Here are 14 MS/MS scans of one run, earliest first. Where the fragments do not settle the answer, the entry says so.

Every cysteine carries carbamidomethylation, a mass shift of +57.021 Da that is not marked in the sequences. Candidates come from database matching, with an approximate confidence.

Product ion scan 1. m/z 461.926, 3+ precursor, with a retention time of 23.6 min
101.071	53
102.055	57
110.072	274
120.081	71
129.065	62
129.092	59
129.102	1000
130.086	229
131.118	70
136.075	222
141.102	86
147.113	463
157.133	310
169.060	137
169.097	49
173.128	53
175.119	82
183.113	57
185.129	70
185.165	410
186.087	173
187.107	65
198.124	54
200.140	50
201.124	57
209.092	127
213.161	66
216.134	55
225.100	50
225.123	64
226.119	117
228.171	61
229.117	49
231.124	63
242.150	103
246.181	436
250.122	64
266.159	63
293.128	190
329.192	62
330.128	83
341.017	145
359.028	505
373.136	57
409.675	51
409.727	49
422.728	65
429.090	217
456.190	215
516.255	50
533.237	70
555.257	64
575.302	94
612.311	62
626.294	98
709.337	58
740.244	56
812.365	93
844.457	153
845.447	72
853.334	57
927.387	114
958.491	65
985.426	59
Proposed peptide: unidentified

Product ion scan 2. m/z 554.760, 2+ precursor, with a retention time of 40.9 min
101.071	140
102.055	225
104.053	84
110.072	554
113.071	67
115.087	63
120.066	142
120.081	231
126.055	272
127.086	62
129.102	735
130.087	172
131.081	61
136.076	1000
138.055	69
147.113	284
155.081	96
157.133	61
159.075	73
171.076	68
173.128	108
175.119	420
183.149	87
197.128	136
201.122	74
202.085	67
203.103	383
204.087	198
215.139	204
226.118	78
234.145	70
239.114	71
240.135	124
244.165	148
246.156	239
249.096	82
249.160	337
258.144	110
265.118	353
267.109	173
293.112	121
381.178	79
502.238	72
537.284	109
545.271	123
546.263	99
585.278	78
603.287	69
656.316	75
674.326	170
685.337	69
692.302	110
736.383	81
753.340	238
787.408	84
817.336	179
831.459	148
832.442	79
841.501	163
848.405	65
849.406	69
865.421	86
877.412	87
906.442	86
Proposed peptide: unassigned

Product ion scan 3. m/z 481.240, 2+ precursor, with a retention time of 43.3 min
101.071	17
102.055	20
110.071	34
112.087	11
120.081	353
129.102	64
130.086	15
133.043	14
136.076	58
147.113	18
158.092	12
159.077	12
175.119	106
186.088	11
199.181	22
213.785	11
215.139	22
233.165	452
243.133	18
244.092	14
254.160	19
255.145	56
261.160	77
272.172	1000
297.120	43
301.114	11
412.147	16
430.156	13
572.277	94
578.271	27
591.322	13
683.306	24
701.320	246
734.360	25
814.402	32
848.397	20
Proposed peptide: FIEGQDPR
Probability correct: 90%
Other candidates: none
Explained intensity: 87%
Residues the ladder does not order: G4-D6
Marked peaks: 101.071 (imm Q), 102.055 (imm E), 112.087 (imm R-NH3), 120.081 (imm F), 158.092 (y1-NH3), 175.119 (y1), 186.088 (internal GQ), 215.139 (internal IE-CO), 233.165 (a2), 243.133 (internal IE), 244.092 (internal QD), 254.160 (y2-H2O), 255.145 (y2-NH3), 261.160 (b2), 272.172 (y2), 301.114 (internal GQD), 430.156 (internal EGQD), 572.277 (y5), 683.306 (y6-H2O), 701.320 (y6), 814.402 (y7)

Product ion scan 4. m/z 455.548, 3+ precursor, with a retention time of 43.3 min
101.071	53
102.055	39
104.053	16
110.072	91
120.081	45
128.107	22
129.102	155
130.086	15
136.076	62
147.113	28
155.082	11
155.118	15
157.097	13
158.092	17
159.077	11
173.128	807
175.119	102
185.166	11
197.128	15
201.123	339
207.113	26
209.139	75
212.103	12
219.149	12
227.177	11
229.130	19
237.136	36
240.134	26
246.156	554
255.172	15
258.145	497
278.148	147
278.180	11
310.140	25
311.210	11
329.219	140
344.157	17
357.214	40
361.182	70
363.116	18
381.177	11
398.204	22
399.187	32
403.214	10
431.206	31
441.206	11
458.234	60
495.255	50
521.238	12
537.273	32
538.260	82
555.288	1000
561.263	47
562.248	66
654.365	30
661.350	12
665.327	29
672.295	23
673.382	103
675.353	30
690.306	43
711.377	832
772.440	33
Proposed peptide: unassigned

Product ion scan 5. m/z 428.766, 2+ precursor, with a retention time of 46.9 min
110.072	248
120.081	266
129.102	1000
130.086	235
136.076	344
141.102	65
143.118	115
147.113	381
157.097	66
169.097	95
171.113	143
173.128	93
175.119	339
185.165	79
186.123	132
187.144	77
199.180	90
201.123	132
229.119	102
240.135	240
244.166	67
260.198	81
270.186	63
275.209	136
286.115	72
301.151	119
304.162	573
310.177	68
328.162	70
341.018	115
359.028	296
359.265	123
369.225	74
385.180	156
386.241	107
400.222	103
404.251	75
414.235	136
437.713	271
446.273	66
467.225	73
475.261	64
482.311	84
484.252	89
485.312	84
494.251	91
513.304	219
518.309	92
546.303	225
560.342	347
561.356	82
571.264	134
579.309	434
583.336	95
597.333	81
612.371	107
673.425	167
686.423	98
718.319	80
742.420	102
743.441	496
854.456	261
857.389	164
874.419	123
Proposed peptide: IGNNVVIK
Probability correct: 75%
Other candidates: none
Marked peaks: 129.102 (y1-H2O), 130.086 (y1-NH3), 143.118 (a2), 147.113 (y1), 171.113 (b2), 260.198 (y2), 359.265 (y3), 597.333 (b6), 686.423 (y6), 743.441 (y7)
Likely also present: GKDIVVLGVEKK (3+), giving 186.123 (b2), 275.209 (y2), 301.151 (b3), 404.251 (y3), 414.235 (b4), 513.304 (b5), 560.342 (y5), 612.371 (b6), 673.425 (y6)

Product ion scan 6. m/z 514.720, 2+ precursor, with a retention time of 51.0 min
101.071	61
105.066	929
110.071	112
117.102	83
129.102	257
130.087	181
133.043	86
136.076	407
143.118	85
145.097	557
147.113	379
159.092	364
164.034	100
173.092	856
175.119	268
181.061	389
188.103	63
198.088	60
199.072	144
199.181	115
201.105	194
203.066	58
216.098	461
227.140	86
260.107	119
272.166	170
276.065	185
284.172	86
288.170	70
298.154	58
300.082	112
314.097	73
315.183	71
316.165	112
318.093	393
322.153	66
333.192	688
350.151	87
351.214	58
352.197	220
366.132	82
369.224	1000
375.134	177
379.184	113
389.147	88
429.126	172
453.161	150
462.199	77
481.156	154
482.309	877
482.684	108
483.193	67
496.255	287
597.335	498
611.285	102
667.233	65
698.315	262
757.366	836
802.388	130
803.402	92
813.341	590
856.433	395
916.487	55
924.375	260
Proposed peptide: SQDSDYWK
Probability correct: 98%
Other candidates: none
Explained intensity: 36%
Residues the ladder does not order: S1-Q2
Marked peaks: 101.071 (imm Q), 129.102 (y1-H2O), 130.087 (y1-NH3), 136.076 (imm Y), 147.113 (y1), 159.092 (imm W), 188.103 (a2), 198.088 (b2-H2O), 199.072 (b2-NH3), 216.098 (b2), 300.082 (internal DSD-H2O), 314.097 (b3-NH3), 315.183 (y2-H2O), 316.165 (y2-NH3), 318.093 (internal DSD), 333.192 (y2), 366.132 (internal SDY), 462.199 (y7-H2O 2+), 481.156 (internal DSDY), 496.255 (y3), 611.285 (y4), 698.315 (y5), 813.341 (y6), 924.375 (y7-NH3)
Likely also present: TAVCDIPPR (2+), giving 173.092 (b2), 175.119 (y1), 369.224 (y3), 482.309 (y4), 597.335 (y5), 757.366 (y6), 856.433 (y7)

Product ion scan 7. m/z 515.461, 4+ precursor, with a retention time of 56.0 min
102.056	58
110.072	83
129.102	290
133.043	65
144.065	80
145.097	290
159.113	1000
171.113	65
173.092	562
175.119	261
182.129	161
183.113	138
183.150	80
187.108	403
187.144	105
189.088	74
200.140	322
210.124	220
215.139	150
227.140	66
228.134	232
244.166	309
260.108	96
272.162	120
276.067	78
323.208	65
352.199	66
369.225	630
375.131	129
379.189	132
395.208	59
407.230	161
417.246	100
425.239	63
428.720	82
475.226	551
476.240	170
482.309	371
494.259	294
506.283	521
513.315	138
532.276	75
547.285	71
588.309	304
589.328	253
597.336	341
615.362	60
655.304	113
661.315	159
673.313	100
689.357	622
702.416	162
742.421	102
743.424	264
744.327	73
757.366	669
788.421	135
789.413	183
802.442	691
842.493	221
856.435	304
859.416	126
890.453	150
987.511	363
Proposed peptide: unassigned
Several fragments fit a peptide of similar m/z: TAVCDIPPR (2+), giving 173.092 (b2), 175.119 (y1), 272.162 (b3), 369.225 (y3), 482.309 (y4), 597.336 (y5), 757.366 (y6), 856.435 (y7)

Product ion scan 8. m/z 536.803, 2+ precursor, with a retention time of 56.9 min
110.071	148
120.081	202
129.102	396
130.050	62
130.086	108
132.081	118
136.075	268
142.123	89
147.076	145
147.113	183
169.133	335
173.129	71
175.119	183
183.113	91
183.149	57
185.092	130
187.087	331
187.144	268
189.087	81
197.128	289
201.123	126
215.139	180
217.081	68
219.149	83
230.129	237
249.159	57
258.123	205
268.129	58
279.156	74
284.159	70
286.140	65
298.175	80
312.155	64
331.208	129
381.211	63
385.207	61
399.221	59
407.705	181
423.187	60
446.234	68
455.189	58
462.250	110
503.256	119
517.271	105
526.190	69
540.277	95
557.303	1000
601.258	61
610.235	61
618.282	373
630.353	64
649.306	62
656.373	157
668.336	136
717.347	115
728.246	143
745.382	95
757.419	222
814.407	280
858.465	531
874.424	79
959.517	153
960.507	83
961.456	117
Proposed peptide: ITTTVPEGVR
Probability correct: 99%
Other candidates: none
Explained intensity: 36%
Residues the ladder does not order: P6-E7, G8-V9
Marked peaks: 175.119 (y1), 187.144 (a2), 197.128 (b2-H2O), 215.139 (b2), 268.129 (internal EGV-H2O), 279.156 (y5 2+), 286.140 (internal EGV), 298.175 (b3-H2O), 331.208 (y3), 399.221 (b4-H2O), 540.277 (y5-NH3), 557.303 (y5), 656.373 (y6), 757.419 (y7), 858.465 (y8), 959.517 (y9)

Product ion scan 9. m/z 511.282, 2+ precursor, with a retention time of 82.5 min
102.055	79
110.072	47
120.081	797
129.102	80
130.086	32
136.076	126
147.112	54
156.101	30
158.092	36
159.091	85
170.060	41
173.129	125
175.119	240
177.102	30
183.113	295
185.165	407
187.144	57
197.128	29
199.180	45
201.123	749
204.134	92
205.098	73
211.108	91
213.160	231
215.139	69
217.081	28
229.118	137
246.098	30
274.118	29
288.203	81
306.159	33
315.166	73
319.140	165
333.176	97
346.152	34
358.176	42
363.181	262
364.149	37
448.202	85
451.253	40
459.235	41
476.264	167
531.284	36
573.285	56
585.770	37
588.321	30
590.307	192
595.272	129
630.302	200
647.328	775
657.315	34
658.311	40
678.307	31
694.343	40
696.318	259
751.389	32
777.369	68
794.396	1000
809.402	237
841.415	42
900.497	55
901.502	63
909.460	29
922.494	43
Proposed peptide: unidentified

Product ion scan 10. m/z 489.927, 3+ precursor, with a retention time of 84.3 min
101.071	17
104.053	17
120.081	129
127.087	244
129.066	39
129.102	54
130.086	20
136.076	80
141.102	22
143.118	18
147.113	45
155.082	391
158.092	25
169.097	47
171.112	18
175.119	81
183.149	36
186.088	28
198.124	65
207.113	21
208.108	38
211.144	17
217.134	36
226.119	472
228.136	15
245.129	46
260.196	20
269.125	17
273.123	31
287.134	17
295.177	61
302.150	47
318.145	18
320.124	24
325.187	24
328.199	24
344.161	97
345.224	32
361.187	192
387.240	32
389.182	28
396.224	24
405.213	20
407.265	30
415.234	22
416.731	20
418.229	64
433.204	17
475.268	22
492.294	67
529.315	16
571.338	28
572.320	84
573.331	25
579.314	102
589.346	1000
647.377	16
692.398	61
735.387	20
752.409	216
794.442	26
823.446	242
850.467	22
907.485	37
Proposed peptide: no reliable match
Several fragments fit a peptide of similar m/z: GPAYPFGIR (2+), giving 155.082 (b2), 175.119 (y1), 226.119 (b3), 345.224 (y3), 389.182 (b4), 492.294 (y4), 589.346 (y5), 752.409 (y6), 823.446 (y7)

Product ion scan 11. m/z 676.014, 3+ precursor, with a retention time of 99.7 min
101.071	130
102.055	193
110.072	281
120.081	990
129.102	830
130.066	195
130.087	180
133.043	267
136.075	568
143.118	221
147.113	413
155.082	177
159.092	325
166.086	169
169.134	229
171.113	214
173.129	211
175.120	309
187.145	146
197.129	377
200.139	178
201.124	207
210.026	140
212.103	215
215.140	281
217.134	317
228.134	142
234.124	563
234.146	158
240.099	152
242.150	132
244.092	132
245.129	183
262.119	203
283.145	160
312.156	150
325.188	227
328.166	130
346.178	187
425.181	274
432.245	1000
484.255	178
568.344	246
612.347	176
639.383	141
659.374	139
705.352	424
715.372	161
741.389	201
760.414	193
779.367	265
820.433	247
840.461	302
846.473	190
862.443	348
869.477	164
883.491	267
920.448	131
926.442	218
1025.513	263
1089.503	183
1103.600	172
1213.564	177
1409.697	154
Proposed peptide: unknown

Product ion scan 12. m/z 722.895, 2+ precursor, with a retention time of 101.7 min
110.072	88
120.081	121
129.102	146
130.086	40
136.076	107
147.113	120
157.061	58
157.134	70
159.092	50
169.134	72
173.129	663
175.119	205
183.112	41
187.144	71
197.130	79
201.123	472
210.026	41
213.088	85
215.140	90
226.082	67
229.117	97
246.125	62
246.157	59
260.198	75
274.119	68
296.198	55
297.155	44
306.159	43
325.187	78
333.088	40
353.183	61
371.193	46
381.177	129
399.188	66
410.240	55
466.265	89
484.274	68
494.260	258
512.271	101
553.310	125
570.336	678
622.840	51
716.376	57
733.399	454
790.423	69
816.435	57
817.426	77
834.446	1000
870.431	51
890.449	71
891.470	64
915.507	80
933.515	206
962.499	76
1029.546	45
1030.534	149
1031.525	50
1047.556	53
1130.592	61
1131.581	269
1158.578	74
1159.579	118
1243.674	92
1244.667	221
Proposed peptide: LSLTGRSAENLQR
Probability correct: 80%
Other candidates: none
Marked peaks: 173.129 (a2), 175.119 (y1), 183.112 (b2-H2O), 201.123 (b2), 296.198 (b3-H2O), 622.840 (y11 2+), 817.426 (y7), 915.507 (b9), 1029.546 (b10), 1030.534 (y9), 1131.581 (y10), 1244.667 (y11)

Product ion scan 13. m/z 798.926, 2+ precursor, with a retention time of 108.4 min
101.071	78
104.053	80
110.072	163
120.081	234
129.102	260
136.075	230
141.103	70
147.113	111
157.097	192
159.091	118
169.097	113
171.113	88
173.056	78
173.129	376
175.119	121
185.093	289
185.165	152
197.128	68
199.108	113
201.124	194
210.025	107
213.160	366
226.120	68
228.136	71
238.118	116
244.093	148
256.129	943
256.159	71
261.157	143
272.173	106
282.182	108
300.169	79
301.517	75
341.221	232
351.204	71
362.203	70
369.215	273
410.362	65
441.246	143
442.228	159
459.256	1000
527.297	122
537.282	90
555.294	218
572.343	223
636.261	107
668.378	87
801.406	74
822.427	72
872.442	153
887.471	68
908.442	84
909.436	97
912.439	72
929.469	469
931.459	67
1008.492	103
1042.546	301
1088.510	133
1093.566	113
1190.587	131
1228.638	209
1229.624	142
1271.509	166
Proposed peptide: no peptide assigned

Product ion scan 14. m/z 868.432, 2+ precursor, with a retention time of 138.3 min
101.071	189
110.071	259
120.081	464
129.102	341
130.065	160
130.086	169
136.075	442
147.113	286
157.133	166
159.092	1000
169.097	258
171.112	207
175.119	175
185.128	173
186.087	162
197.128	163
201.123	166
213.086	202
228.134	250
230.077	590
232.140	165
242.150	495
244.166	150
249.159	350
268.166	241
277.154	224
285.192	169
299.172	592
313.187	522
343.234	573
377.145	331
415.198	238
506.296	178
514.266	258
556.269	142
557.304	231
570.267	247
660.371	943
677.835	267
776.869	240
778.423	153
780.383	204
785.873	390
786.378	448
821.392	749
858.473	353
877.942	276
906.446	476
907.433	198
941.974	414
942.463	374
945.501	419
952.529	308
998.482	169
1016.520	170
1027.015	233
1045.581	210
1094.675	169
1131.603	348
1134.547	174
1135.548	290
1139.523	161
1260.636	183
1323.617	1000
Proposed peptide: DNFVENLDFEGIPVK
Probability correct: 75%
Other candidates: none
Marked peaks: 120.081 (imm F), 129.102 (y1-H2O), 130.086 (y1-NH3), 147.113 (y1), 230.077 (b2), 343.234 (y3), 377.145 (b3), 557.304 (y10-H2O 2+), 1131.603 (y10), 1260.636 (y11)

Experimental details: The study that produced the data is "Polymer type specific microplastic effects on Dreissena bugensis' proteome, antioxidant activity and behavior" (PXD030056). Species sampled: Dreissena rostriformis bugensis. Recorded for this sample: material: digestive gland. Protease used: trypsin. Acquisition was done on Q Exactive HF-X.